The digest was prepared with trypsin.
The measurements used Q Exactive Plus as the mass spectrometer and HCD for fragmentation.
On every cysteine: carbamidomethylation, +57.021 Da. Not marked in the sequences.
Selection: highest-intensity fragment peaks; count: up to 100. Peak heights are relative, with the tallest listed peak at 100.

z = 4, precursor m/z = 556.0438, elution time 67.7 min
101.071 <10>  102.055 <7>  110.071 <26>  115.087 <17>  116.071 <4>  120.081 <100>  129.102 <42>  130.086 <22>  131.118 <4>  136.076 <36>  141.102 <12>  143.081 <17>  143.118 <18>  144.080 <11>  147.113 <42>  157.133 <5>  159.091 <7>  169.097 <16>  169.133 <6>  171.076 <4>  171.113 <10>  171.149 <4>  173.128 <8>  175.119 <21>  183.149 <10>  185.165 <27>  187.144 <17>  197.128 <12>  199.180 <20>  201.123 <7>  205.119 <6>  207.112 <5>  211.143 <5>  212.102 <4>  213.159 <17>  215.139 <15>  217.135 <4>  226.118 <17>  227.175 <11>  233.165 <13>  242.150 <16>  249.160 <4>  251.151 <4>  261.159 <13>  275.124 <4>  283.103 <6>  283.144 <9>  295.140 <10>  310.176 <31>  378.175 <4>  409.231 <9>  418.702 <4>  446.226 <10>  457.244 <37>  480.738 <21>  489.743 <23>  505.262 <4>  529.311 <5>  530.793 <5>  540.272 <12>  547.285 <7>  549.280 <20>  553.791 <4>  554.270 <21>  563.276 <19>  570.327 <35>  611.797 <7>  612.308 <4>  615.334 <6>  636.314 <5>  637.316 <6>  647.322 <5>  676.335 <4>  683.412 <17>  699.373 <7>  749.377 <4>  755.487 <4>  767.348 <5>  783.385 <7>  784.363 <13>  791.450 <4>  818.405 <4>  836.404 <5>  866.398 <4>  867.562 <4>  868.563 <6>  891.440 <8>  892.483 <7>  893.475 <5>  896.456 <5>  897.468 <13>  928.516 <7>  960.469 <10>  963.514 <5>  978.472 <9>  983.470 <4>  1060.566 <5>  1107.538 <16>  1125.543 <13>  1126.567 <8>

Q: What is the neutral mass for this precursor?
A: Taking the proton mass 1.00728 off the m/z and then multiplying by 4 gives 2220.146 Da.

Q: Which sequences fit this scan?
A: AAVVHHFESFPAGSTLIFYK (confident)

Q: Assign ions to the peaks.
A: 102.055 [E immonium], 110.071 [H immonium], 115.087 [a(2)], 120.081 [F immonium], 129.102 [y(1)-H2O], 130.086 [y(1)-NH3], 136.076 [Y immonium], 141.102 [int PA-CO], 143.081 [b(2)], 143.118 [int AV-CO], 147.113 [y(1)], 169.097 [int PA], 171.113 [int AV], 187.144 [int TL-CO], 197.128 [int TL-H2O], 199.180 [int LI-CO], 215.139 [int TL], 226.118 [int PAG], 227.175 [int LI], 233.165 [int IF-CO], 242.150 [b(3)], 261.159 [int IF], 275.124 [int HH], 310.176 [y(2)], 446.226 [b(8) 2+], 457.244 [y(3)], 480.738 [b(9)-H2O 2+], 489.743 [b(9) 2+], 554.270 [b(10)-H2O 2+], 563.276 [b(10) 2+], 570.327 [y(4)], 611.797 [b(11) 2+], 615.334 [b(6)], 647.322 [b(12) 2+], 683.412 [y(5)], 891.440 [b(8)], 928.516 [y(8)], 960.469 [b(9)-H2O], 978.472 [b(9)], 1107.538 [b(10)-H2O], 1125.543 [b(10)]

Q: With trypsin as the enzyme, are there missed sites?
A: Missed sites: 0.

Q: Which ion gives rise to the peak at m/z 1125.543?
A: The peak at m/z 1125.543 comes from b(10), that is, the first 10 residues (AAVVHHFESF), charge 1+.

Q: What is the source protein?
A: Torsin-1A-interacting protein 2 (TOR1AIP2, Q8NFQ8), residues 361 to 380.